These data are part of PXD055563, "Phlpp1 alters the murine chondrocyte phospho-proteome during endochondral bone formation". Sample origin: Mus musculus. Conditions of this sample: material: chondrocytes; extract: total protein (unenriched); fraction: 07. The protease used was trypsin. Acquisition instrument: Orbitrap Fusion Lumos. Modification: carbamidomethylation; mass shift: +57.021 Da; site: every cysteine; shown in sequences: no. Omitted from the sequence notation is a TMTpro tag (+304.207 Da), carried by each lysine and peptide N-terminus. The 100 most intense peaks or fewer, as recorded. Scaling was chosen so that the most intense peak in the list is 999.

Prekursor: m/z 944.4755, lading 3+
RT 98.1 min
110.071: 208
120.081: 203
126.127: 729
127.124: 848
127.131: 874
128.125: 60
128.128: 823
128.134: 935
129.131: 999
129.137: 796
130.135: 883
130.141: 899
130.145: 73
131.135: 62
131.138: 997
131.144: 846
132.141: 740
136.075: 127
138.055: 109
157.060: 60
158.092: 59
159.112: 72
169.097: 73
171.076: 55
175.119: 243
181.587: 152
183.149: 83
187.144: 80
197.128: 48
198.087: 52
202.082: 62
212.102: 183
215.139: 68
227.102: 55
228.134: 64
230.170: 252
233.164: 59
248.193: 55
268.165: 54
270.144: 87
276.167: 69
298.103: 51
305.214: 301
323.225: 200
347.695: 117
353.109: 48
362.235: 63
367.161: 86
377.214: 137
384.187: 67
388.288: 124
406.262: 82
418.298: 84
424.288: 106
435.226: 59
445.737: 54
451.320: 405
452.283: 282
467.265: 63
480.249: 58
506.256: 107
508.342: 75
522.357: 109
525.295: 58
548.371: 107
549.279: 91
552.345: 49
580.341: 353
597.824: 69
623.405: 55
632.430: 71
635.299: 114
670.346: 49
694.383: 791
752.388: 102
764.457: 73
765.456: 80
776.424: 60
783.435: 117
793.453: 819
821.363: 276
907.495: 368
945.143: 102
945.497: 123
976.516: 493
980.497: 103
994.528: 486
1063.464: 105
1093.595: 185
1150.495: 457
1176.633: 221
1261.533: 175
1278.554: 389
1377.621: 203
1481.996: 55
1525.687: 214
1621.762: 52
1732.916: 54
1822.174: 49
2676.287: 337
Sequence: FQNVNSVTLFVQSNQGEEETTR
How sure: very strong
Modified residues: only the fixed ones | Chemical formula: C115[13C]7H192N32[15N]2O43 | Mass error: -0.4 ppm | Explained intensity: 77% | Backbone bonds with an ion: 17 of 21 | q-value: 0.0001 | From protein: Thioredoxin-like protein 1 (Txnl1, Q8CDN6) | Organism: Mus musculus | Neutral mass: 2830.405 Da | Stretches of unproven order: T8-F10, N14-Q15, G16-E17
Marked peaks:
120.081  F immonium
126.127  reporter ion
127.124  reporter ion
127.131  reporter ion
128.125  reporter ion
128.128  reporter ion
128.134  reporter ion
129.131  reporter ion
129.137  reporter ion
130.135  reporter ion
130.141  reporter ion
130.145  reporter ion
131.135  reporter ion
131.138  reporter ion
131.144  reporter ion
132.141  reporter ion
158.092  y(1)-NH3
175.119  y(1)
187.144  int TL-CO
197.128  int TL-H2O
202.082  int NS
215.139  int TL
228.134  int VQ
276.167  y(2)
305.214  intact tag
377.214  y(3)
424.288  a(1)
452.283  b(1)
506.256  y(4)
552.345  a(2)
580.341  b(2)
635.299  y(5)
694.383  b(3)
765.456  a(4)
776.424  b(4)-NH3
793.453  b(4)
821.363  y(7)
907.495  b(5)
976.516  b(6)-H2O
994.528  b(6)
1063.464  y(9)
1093.595  b(7)
1150.495  y(10)
1176.633  b(8)-H2O
1261.533  y(11)-NH3
1278.554  y(11)
1377.621  y(12)